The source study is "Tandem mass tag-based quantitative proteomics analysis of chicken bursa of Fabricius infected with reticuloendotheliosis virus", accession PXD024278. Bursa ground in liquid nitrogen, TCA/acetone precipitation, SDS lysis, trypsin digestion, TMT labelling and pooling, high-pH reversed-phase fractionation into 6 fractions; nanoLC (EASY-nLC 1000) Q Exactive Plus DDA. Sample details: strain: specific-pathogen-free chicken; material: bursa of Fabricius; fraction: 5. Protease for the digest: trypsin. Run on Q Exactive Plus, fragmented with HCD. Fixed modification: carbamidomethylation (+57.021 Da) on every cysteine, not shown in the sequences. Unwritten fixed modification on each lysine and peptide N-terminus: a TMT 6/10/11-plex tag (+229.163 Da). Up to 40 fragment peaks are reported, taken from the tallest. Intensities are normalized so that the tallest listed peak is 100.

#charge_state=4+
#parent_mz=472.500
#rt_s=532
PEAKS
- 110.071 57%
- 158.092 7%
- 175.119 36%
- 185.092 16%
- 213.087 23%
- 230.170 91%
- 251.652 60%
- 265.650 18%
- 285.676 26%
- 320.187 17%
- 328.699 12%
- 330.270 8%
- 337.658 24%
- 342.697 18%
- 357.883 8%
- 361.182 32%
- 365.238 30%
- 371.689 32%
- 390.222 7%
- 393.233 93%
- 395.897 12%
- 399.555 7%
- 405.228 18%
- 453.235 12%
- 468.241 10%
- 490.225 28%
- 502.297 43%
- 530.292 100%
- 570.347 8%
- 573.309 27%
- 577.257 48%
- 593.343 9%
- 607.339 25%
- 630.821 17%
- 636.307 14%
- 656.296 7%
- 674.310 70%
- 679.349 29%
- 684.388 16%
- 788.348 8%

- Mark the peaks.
  175.119 is y1 | 361.182 is y3 | 490.225 is y4 | 577.257 is y5 | 674.310 is y6 | 337.658 is y6^2 | 788.348 is y7 | 573.309 is y8^2 | 630.821 is y9^2 | 679.349 is y10^2 | 453.235 is y10^3 | 393.233 is b1 | 530.292 is b2 | 265.650 is b2^2 | 371.689 is b4^2 | 607.339 is b6^2 | 405.228 is b6^3 | 158.092 is y1-NH3 | 656.296 is y6-H2O | 365.238 is a1 | 502.297 is a2 | 468.241 is prec-NH3^4 | 185.092 is int PS | 213.087 is int PD | 570.347 is int PDK | 684.388 is int PDKN | 110.071 is H immonium | 230.170 is tag ion

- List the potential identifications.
    YHPDKNPSEGER (confident)